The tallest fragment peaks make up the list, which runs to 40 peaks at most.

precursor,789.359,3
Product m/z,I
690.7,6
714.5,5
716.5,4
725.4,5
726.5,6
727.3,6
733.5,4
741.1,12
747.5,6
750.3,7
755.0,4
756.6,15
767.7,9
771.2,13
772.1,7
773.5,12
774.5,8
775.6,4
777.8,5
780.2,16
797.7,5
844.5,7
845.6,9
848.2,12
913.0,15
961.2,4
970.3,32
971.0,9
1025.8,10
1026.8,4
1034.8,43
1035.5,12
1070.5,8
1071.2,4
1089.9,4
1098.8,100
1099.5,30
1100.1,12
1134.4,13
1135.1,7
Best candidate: VAGAEDETLTSLDHSIMSC(cam)SSR, 90%
Modified residues: carbamidomethylation on C19
Monoisotopic mass: 2365.0526 Da
Bonds covered: 8 of 21
From protein: Uncharacterized protein (Tb11.01.6710, Q381S8)
Organism: Trypanosoma brucei
Order not fixed by the main ion series: G3-A4, D6-E7, T10-I16, M17-R22
Annotation:
y6 727.3
y13++ 741.1
y21+++ 756.6
b8 773.5
y14++ 797.7
y15++ 848.2
y17++ 970.3
y18++ 1034.8
y20++ 1098.8
y21++ 1134.4

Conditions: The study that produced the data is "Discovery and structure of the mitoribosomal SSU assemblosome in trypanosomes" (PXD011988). Derived from Trypanosoma brucei brucei TREU927. Recorded for this sample: strain: TREU927; material: affinity-purified mitoribosomal small subunit assembly intermediate. Digestion was done with trypsin. The data come from LTQ Orbitrap Elite. Fragment masses are of low resolution, good to about 0.5 m/z.